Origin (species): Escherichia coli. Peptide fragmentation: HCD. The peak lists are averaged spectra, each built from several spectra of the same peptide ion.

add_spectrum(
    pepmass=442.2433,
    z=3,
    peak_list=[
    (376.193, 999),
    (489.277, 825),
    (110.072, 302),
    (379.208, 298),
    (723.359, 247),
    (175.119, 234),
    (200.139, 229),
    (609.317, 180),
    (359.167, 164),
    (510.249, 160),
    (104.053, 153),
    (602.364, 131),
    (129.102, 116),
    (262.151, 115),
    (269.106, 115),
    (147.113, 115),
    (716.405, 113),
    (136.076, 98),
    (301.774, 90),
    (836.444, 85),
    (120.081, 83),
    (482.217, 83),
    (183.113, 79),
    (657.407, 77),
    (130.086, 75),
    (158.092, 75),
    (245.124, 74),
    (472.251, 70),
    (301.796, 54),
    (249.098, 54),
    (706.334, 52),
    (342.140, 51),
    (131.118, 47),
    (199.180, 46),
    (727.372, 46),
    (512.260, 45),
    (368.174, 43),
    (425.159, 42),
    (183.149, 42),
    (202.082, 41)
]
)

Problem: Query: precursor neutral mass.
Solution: M = (m/z − 1.00728) × 3 = 1323.708 Da.

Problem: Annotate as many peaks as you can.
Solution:
y(1): 175.119
y(2): 262.151
y(3): 376.193
y(4): 489.277
y(5): 602.364
y(6): 716.405
b(3): 379.208
b(4): 510.249
b(5): 609.317
b(6): 723.359
b(7): 836.444
y(1)-NH3: 158.092
y(2)-NH3: 245.124
y(3)-NH3: 359.167
y(4)-NH3: 472.251
b(6)-NH3: 706.334
internal-NS: 202.082
internal-HM: 269.106
internal-HMV: 368.174
internal-HMVN: 482.217
imm(M): 104.053
imm(H): 110.072

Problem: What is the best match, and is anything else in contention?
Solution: LQHMVNILNSR
ID confidence: confident

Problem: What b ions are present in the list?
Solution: b3, b4, b5, b6 and b7.

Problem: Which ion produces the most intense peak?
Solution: Ion y(3) is the peak at m/z 376.193: the last 3 residues (NSR), charge 1+.